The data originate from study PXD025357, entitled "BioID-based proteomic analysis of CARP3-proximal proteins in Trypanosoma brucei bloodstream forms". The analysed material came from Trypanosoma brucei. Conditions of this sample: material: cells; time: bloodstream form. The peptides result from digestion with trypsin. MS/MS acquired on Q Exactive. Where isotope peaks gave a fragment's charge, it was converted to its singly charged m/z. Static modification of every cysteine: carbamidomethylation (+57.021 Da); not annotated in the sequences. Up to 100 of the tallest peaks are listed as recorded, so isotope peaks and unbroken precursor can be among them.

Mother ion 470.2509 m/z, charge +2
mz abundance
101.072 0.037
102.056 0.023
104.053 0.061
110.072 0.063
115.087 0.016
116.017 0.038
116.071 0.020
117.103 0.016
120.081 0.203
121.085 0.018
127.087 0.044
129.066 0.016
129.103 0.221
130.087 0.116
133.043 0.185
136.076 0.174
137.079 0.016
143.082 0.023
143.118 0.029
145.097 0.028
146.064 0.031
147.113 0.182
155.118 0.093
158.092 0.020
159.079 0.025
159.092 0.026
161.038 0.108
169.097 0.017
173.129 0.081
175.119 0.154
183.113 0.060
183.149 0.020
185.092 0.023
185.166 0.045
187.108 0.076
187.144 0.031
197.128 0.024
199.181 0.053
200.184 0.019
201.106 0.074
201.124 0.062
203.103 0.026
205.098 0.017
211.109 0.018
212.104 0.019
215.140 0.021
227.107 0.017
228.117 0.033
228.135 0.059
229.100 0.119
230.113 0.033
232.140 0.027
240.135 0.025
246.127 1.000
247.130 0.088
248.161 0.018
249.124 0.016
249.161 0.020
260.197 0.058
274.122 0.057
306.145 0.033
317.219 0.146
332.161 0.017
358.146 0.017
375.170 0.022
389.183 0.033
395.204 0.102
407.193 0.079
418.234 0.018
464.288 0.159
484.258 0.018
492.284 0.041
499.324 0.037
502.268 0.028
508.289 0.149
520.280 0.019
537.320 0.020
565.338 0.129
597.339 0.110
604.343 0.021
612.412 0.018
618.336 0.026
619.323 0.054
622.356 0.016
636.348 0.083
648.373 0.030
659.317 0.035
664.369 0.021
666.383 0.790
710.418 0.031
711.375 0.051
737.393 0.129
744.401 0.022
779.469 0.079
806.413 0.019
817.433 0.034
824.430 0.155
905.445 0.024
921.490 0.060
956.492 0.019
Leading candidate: CITTFGLK
Est. probability: 0.99
Theoretical neutral mass: 938.4895 Da | Intensity explained: 53% | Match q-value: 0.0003 | Measured neutral mass: 938.487 Da | Stretches of unproven order: none
Ion assignments: a2 (246.127), y6 (666.383), y1-H2O (129.103), imm. F (120.081), a1 (133.043), y1 (147.113), y4 (464.288), y3 (317.219), y5 (565.338), y1-NH3 (130.087), a2 13C (247.130), internal TTFG (407.193), y7 (779.469), y2 (260.197), b2 (274.122), internal TFG (306.145), internal IT-CO (187.144), y6-H2O (648.373), internal TT (203.103), internal IT-H2O (197.128), internal TT-H2O (185.092), b3 (375.170), internal IT (215.140), imm. F 13C (121.085), internal FG (205.098), internal TF (249.124)